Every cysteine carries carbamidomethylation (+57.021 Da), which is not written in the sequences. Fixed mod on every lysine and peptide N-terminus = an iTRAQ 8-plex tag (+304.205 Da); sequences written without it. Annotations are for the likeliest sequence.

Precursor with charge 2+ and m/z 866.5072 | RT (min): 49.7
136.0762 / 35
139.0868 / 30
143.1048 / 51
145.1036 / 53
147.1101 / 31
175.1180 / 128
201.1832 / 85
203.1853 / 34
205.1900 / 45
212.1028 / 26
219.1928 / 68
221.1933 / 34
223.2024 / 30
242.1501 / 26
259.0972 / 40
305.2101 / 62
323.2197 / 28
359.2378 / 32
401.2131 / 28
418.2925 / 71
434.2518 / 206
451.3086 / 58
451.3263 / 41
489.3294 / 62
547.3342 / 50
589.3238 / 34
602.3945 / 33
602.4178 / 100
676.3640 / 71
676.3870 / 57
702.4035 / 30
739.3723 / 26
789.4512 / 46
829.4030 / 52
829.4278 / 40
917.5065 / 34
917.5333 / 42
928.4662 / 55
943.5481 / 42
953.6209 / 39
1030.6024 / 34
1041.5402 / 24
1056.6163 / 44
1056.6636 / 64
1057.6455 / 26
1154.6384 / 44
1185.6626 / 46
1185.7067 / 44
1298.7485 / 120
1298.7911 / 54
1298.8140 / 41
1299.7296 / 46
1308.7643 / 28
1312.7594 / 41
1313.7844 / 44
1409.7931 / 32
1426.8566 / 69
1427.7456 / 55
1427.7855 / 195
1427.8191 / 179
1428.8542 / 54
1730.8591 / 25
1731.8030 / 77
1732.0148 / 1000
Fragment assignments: 175.1180 = y(1) +R, 359.2378 = y(3) +AI, 589.3238 = y(5) +TE, 702.4035 = y(6) +L, 943.5481 = y(8) +QI, 1056.6163 = y(9) +L, 1185.6626 = y(10) +E, 1298.7485 = y(11) +L, 434.2518 = b(1) +E, 547.3342 = b(2) +L, 676.3870 = b(3) +E, 789.4512 = b(4) +L, 917.5333 = b(5) +Q, 1030.6024 = b(6) +I, 1427.7855 = b(10)-NH3, 305.2101 = cleaved tag
ID: ELELQILTEAIR (confidence 0.99)
Modified residues: only the fixed ones | Calculated monoisotopic mass: 1731.0085 Da | Precursor error: -5.0 ppm | Matched intensity: 26% | Backbone bonds with an ion: 9 of 11 | Observed mass: 1731.000 Da

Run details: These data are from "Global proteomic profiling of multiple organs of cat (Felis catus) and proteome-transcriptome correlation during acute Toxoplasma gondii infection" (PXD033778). The sample was sourced from Felis catus. Sample conditions: time: 7 days post-infection. Digestion enzyme: trypsin. MS/MS acquired on TripleTOF 5600.